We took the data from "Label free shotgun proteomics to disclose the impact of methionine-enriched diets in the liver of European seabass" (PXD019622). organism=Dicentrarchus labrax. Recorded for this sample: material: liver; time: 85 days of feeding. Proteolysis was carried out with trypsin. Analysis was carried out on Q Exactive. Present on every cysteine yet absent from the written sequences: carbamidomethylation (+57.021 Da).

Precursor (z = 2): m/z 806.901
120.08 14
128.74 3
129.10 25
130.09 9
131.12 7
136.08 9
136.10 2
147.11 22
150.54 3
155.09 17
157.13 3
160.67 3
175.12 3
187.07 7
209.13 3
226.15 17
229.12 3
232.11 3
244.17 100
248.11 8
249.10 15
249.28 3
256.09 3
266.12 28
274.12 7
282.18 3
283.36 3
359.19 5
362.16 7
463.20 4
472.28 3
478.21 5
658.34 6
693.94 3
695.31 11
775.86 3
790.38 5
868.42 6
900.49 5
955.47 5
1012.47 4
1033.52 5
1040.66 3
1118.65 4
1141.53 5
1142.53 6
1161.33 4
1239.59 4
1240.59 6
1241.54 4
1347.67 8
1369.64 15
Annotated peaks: y1 +K at 147.11, y2 +P at 244.17, y3 +D at 359.19, y4 +I at 472.28, y6 +GE at 658.34, y9 +DLF at 1033.52, y12 +NTV at 1347.67, b2 +HQ at 266.12, b6 at 695.31, b8 +LF at 955.47, b10 +GE at 1141.53, b12 +ID at 1369.64, y1-H2O at 129.10, y1-NH3 at 130.09, y2-H2O at 226.15, b2-H2O at 248.11, b2-NH3 at 249.10, b3-H2O at 362.16, b4-H2O at 463.20, b7-H2O at 790.38, internal-GE at 187.07, internal-DL at 229.12, immonium F at 120.08, b10 M+1 at 1142.53
What it could be:
1. HQNTVDLFGEIDPK, probability 0.99
Modified residues: none | Molecular formula: C71H109N19O24 | Bond coverage: 8 of 13 | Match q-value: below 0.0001 | Source protein: Prostaglandin E synthase 3 (ptges3a, A0A8P4KSL5) | Taxon: Dicentrarchus labrax | Observed mass: 1611.787 Da